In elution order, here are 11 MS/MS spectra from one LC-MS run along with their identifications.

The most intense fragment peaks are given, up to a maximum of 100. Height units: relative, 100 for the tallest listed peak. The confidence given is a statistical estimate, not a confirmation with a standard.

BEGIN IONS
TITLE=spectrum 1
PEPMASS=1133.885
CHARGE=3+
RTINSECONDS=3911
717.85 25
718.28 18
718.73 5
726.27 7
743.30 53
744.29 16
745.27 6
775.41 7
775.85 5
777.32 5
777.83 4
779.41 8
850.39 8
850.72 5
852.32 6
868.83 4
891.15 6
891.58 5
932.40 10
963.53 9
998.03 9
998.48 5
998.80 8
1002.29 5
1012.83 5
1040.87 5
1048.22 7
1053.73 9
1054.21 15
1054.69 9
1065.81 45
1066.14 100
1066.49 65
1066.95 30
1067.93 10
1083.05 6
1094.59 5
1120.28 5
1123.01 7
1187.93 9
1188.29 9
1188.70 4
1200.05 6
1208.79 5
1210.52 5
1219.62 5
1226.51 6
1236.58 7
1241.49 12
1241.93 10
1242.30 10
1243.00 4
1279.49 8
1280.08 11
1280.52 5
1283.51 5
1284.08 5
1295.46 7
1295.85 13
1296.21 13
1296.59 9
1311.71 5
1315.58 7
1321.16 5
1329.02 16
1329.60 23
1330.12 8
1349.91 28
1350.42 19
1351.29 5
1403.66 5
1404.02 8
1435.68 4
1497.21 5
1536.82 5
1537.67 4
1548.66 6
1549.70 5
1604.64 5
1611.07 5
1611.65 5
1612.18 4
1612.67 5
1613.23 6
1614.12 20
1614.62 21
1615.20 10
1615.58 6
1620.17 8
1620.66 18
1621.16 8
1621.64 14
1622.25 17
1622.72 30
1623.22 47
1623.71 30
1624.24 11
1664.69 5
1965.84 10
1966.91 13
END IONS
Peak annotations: y9++ 717.85; y6 743.30; y6 isotope 744.29; y10++ 775.41; b4 779.41; b5 850.39; y13++ 932.40; b6 963.53; y15++ 1054.21; b8 1236.58; b17++ 1280.08; b18++ 1329.60; b11 1536.82; b11 isotope 1537.67; b22++ 1548.66; b23++ 1613.23; b12 1664.69; b15 1965.84; b15 isotope 1966.91
Putative peptide: [TMTpro]-SNLC[Carbamidomethyl]ALC[Carbamidomethyl]IGNEQGEDK[TMTpro]C[Carbamidomethyl]VPNNNER [99%]
Theoretical neutral mass: 3398.6263 Da
Backbone bonds with an ion: 13 of 23

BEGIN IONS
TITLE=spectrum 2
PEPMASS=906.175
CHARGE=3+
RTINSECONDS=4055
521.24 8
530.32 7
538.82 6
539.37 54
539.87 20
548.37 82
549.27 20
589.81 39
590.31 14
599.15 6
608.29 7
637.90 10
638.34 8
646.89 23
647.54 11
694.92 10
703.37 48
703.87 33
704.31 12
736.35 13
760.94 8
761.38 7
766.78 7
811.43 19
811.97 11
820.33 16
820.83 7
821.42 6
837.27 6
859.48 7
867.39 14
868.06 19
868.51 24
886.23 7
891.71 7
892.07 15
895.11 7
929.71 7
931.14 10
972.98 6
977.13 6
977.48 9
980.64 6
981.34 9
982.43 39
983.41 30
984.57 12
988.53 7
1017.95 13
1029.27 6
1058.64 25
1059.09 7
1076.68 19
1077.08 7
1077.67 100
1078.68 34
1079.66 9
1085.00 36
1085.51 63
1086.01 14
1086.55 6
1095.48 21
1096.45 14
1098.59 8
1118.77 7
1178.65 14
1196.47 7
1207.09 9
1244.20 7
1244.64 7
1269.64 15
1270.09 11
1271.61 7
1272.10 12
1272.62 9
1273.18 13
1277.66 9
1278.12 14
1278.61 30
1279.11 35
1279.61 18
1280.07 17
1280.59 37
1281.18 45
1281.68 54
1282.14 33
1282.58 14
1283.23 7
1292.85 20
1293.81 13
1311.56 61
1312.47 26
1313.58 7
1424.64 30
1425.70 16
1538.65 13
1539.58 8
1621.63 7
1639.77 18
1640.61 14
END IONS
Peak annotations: b2 521.24; y2-H2O 530.32; y4++ 539.37; y2 548.37; y2 isotope 549.27; b8-H2O++ or y5++ 589.81; b3 608.29; y6++ 646.89; b4 736.35; y9++ or b12-H2O++ 811.43; b12++ 820.33; b5 867.39; y10++ 868.51; y3 980.64; b6 982.43; b6 isotope 983.41; y4 1077.67; y4 isotope 1078.68; b14++ 1085.51; b7 1095.48; b7 isotope 1096.45; y14++ 1098.59; y5 1178.65; b8 1196.47; y6 1292.85; y6 isotope 1293.81; b9 1311.56; b9 isotope 1312.47; b10 1424.64; b10 isotope 1425.70; b11 1538.65; b11 isotope 1539.58; b12-H2O 1621.63; b12 1639.77; b12 isotope 1640.61
Putative peptide: [TMTpro]-SESQMDITDINTPK[TMTpro]PK[TMTpro] [99%]
Theoretical neutral mass: 2715.4935 Da
Backbone bonds with an ion: 13 of 15

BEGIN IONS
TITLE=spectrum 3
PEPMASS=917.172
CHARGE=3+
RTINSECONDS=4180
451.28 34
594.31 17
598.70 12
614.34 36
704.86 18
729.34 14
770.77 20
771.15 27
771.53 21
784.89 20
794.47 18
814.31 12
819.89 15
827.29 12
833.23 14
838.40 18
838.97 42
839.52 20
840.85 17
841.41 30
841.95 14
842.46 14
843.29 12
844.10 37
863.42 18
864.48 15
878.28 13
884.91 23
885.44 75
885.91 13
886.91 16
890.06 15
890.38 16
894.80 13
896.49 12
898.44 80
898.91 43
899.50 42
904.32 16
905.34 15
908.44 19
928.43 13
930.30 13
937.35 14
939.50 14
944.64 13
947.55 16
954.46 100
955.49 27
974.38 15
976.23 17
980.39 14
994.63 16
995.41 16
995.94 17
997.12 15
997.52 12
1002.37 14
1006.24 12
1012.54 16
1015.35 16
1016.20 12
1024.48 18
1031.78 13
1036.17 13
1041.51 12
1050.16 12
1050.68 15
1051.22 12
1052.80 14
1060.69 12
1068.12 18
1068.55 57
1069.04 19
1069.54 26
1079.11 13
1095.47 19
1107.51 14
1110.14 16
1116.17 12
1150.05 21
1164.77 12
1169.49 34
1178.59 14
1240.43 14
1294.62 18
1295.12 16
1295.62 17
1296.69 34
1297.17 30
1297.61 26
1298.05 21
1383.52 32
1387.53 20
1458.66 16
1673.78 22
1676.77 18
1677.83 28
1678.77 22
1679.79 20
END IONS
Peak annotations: y1 451.28; y2 614.34; b8++ 704.86; y3 729.34; b9++ 784.89; b10++ 841.41; b11++ 898.44; y5 954.46; y5 isotope 955.49; b4 1050.68; y6 1068.55; b15++ 1150.05; b6 or y15-H2O++ 1178.59
Putative peptide: [TMTpro]-AK[TMTpro]ELGATEC[Carbamidomethyl]INPQDYK[TMTpro] [99%]
Theoretical neutral mass: 2748.4938 Da
Backbone bonds with an ion: 8 of 15

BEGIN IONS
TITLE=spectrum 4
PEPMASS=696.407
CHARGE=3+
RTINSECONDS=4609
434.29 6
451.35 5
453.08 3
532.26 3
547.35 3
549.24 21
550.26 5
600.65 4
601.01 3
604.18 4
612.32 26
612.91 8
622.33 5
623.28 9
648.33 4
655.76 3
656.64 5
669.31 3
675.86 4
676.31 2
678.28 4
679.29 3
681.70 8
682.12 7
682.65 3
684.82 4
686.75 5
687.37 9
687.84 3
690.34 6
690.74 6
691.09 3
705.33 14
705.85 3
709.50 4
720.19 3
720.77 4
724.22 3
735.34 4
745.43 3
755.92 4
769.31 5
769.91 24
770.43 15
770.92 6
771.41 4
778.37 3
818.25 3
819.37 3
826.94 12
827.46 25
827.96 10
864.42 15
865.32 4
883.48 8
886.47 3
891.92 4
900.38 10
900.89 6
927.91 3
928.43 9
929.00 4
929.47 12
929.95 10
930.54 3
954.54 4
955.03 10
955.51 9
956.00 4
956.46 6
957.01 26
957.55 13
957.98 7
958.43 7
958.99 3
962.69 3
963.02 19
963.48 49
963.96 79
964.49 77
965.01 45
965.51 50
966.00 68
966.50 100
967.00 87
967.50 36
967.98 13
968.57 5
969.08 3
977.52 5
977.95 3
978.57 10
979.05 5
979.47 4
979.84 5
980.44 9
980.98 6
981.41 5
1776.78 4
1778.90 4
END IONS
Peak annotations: b1 434.29; y4-NH3 532.26; b2 547.35; y4 549.24; y4 isotope 550.26; y7++ 612.32; b3 648.33; y5 678.28; b7++ 705.33; b4 735.34; b8++ 769.91; b9++ 826.94; b5 864.42; b5 isotope 865.32; b10++ 900.38; b11++ 957.01; b6 977.52
Putative peptide: [TMTpro]-ELTSELK[TMTpro]ENFIR [90%]
Theoretical neutral mass: 2086.1920 Da
Backbone bonds with an ion: 11 of 11

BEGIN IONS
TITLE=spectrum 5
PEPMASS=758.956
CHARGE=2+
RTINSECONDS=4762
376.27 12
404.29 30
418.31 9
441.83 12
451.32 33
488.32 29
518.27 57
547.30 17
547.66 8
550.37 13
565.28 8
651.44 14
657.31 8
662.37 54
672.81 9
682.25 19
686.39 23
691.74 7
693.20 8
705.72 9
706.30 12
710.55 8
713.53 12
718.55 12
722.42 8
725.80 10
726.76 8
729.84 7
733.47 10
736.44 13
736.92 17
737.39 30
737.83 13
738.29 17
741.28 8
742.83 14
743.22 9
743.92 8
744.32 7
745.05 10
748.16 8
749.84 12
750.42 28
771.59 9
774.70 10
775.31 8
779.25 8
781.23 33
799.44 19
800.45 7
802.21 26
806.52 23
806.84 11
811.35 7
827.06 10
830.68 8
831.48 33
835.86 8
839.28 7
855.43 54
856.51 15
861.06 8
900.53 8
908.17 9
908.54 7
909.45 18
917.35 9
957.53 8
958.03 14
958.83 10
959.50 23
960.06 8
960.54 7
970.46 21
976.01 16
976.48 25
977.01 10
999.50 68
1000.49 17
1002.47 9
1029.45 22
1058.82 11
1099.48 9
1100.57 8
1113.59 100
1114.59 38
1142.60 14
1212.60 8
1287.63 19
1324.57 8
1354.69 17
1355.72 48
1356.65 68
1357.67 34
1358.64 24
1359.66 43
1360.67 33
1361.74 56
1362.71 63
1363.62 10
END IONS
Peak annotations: a1 376.27; b1 404.29; y4 488.32; b2 518.27; b4 686.39; precursor-H2O++ 749.84; b5 799.44; b5 isotope 800.45; y7 831.48; b6 900.53; y9 999.50; y9 isotope 1000.49; y10 1113.59; y10 isotope 1114.59; b8 1142.60
Putative peptide: [TMTpro]-VNPALTELSLR [99%]
Theoretical neutral mass: 1515.8945 Da
Backbone bonds with an ion: 7 of 10

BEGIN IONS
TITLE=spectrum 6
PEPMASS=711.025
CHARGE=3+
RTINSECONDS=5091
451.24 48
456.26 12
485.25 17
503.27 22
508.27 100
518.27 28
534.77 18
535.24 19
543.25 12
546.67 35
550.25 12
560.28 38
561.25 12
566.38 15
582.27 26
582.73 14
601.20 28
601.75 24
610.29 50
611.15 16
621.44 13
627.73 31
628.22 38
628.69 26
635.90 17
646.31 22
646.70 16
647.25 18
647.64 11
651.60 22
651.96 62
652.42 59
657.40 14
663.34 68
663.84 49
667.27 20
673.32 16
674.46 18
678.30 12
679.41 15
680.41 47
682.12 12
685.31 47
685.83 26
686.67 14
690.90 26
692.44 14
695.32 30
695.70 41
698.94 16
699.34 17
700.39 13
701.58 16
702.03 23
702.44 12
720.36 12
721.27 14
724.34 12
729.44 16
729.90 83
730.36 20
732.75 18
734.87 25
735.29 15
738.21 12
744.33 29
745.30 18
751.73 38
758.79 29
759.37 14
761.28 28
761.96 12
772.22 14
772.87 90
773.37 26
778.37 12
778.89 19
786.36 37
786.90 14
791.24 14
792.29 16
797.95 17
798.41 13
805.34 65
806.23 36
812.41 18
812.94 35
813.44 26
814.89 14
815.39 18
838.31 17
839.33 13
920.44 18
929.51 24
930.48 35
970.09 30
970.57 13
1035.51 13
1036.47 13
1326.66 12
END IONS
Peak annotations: y4 456.26; y6 610.29; y6 isotope 611.15; y7 667.27; a3 692.44; b10-H2O++ 695.32; b3 720.36; y8 724.34; b16++ 930.48; b6 1035.51
Putative peptide: [TMTpro]-WTQMLAGAEDGGPGPSPR [90%]
Theoretical neutral mass: 2130.0489 Da
Backbone bonds with an ion: 7 of 17

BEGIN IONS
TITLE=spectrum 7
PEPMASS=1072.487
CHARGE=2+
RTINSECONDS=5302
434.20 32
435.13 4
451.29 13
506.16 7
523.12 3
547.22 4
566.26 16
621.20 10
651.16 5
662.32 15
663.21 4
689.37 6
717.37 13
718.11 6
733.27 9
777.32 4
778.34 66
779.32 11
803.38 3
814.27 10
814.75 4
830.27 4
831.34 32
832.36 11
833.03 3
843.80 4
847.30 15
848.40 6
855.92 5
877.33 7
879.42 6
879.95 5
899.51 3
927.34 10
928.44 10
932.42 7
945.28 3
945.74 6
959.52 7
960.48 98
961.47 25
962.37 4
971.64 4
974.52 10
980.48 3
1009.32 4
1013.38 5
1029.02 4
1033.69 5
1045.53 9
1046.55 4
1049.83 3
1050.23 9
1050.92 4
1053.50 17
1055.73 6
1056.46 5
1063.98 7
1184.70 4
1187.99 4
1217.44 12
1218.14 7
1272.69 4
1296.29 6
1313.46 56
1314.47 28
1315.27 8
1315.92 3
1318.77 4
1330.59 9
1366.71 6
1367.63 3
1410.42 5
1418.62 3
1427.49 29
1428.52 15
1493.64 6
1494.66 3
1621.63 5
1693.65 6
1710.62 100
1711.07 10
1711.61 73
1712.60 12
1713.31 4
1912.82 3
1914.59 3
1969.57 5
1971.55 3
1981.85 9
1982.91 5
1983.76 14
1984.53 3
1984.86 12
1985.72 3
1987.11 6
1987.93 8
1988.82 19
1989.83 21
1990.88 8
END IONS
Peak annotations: b1 434.20; b1 isotope 435.13; y4-NH3 506.16; y4 523.12; y5 651.16; a3 689.37; b3 717.37; a4 803.38; y6 814.27; b4 831.34; b4 isotope 832.36; y13++ 855.92; y7 927.34; b5 928.44; y8 1056.46; b7 1217.44; y10 1313.46; y10 isotope 1314.47; b8 1330.59; y11-NH3 1410.42; y11 1427.49; y11 isotope 1428.52; b9 1493.64; b9 isotope 1494.66; b10 1621.63; y13-NH3 1693.65; y13 1710.62
Putative peptide: [TMTpro]-EPWNPC[Carbamidomethyl]ELYQGMC[Carbamidomethyl]R [99%]
Theoretical neutral mass: 2142.9610 Da
Backbone bonds with an ion: 9 of 13

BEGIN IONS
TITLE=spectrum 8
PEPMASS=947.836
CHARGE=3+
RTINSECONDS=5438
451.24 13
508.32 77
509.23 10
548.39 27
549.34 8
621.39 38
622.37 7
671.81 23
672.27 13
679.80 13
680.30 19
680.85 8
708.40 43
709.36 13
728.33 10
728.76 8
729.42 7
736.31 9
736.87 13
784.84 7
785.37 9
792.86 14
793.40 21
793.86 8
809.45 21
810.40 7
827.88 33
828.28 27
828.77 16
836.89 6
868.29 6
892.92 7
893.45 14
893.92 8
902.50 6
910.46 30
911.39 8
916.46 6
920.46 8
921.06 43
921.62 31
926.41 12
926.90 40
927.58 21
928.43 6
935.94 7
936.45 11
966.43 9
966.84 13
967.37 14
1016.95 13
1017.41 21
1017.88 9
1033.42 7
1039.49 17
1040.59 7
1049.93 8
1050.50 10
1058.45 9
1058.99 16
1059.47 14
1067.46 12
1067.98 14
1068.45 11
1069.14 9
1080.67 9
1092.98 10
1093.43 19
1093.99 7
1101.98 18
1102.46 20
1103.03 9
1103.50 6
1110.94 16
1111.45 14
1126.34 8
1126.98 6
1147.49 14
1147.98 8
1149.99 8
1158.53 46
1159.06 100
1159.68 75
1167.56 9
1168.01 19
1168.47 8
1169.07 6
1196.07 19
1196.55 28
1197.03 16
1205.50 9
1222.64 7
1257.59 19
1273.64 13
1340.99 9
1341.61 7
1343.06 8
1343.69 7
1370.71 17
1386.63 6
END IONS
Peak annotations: y1 451.24; y2 508.32; y2 isotope 509.23; y3 621.39; y3 isotope 622.37; b9++ 671.81; y4 708.40; y4 isotope 709.36; b10++ 728.33; b11++ 785.37; y5 809.45; y5 isotope 810.40; b13-H2O++ 892.92; y6 910.46; y6 isotope 911.39; b14++ 966.43; b15++ 1017.41; y7 1039.49; y7 isotope 1040.59; b16++ 1067.46; b17++ 1110.94; b18-H2O++ 1158.53; b18++ 1168.01; b19++ 1196.55; b8 1205.50; y9 1273.64; y10 1386.63
Putative peptide: [TMTpro]-MVNGQEELHIISM[Oxidation]ETTSIGK[TMTpro] [98%]
Theoretical neutral mass: 2840.4909 Da
Backbone bonds with an ion: 11 of 19

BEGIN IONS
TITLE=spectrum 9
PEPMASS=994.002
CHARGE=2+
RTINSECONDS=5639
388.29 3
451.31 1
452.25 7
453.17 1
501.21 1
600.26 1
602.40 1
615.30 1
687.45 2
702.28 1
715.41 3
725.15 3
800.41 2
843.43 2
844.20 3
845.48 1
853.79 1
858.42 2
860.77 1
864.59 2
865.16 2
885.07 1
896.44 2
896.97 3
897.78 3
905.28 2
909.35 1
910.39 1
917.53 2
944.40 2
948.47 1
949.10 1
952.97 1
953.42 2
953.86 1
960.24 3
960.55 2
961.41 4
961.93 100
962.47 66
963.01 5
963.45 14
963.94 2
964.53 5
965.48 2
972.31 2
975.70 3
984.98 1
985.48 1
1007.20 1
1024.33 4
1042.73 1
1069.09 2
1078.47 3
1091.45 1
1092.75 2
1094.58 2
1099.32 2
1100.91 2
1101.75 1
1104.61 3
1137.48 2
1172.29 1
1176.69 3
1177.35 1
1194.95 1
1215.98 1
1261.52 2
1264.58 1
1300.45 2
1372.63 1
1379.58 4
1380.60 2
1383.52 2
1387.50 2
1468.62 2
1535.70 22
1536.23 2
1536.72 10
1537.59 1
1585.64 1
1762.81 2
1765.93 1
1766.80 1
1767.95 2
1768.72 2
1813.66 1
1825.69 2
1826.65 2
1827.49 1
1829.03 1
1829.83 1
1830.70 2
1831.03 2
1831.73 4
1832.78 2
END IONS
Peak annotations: b1 452.25; b1 isotope 453.17; y7 800.41; y8 963.45; b6 1024.33; y9 1078.47; y13 1535.70
Putative peptide: [TMTpro]-M[Oxidation]PC[Carbamidomethyl]AEDYLSVVLNR [90%]
Theoretical neutral mass: 1985.9875 Da
Backbone bonds with an ion: 4 of 13

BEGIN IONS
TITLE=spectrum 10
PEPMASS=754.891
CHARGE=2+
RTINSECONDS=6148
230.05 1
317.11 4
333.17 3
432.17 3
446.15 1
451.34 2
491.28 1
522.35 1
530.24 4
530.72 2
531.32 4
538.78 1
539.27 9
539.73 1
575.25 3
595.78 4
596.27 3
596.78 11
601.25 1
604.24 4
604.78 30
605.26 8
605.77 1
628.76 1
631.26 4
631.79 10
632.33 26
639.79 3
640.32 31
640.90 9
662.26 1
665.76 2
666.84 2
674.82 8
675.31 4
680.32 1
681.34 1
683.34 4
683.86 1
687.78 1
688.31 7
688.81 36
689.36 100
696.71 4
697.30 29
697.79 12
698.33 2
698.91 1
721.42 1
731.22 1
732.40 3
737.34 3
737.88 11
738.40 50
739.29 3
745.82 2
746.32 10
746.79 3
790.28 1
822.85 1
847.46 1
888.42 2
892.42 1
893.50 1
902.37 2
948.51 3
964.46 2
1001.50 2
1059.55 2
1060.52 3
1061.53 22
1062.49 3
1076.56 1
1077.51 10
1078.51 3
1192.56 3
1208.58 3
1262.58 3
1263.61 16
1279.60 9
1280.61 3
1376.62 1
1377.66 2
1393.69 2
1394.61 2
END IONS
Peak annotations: b2 604.24; b3 732.40; precursor-H2O++ 745.82; y8-NH3 888.42; b5 948.51; b6 1061.53; b6 isotope 1062.49; b7 1208.58; b8-NH3 1262.58; b8 1279.60; b8 isotope 1280.61
Putative peptide: [TMTpro]-WIQDTIM[Oxidation]ANP [90%]
Theoretical neutral mass: 1507.7666 Da
Backbone bonds with an ion: 6 of 9

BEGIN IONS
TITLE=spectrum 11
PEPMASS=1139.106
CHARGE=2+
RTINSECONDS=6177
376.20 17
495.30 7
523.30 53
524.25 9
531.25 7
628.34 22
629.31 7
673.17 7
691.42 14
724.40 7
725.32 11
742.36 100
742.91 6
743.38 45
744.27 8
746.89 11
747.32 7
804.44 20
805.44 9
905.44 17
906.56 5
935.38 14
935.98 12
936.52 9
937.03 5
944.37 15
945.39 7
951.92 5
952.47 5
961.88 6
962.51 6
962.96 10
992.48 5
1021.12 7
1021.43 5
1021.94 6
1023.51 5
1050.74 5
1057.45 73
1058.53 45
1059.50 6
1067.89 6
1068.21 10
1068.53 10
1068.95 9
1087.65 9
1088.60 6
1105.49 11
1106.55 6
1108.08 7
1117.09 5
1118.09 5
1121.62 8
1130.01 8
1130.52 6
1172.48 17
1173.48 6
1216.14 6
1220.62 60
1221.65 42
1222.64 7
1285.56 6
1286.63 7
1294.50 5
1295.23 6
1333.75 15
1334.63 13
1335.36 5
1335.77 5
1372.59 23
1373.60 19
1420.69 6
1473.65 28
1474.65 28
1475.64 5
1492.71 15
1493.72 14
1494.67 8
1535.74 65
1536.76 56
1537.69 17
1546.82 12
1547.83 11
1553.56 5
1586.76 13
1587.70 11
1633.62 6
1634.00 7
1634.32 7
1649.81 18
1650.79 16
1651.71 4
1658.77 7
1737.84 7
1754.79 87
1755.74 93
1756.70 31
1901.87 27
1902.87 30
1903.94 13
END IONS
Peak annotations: b1 376.20; a2 495.30; b2 523.30; b2 isotope 524.25; y5 531.25; y6 628.34; y6 isotope 629.31; b4 691.42; y7-H2O 724.40; y7-NH3 725.32; y7 742.36; b5 804.44; b5 isotope 805.44; b6 905.44; b6 isotope 906.56; y9 944.37; y9 isotope 945.39; b7 992.48; y10 1057.45; y10 isotope 1058.53; b8-H2O 1087.65; b8 1105.49; b8 isotope 1106.55; precursor-H2O++ 1130.01; y11 1172.48; y11 isotope 1173.48; b9 1220.62; b9 isotope 1221.65; y12 1285.56; b10 1333.75; b10 isotope 1334.63; y13 1372.59; y13 isotope 1373.60; b11 1420.69; y14 1473.65; y14 isotope 1474.65; b12 1535.74; b12 isotope 1536.76; y15 1586.76; y15 isotope 1587.70; b13 1649.81; b13 isotope 1650.79; y17-NH3 1737.84; y17 1754.79; y17 isotope 1755.74; y18 1901.87; y18 isotope 1902.87
Putative peptide: [TMTpro]-AFPALTSLDLSDNPGLGER [99%]
Theoretical neutral mass: 2276.1973 Da
Backbone bonds with an ion: 13 of 18

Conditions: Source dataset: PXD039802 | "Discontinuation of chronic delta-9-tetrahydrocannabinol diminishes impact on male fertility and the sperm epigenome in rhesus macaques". The sample originates from Macaca mulatta. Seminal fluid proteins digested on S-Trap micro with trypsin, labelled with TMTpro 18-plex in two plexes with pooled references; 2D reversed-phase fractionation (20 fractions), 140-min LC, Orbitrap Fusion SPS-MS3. Experimental condition: run type: fraction series; material: seminal fluid; mixed conditions: pre-THC, moderate THC, heavy THC and post-discontinuation samples plus pooled reference. Protease used: trypsin. These spectra were measured on Orbitrap Fusion. Fragment masses are of low resolution, good to about 0.5 m/z.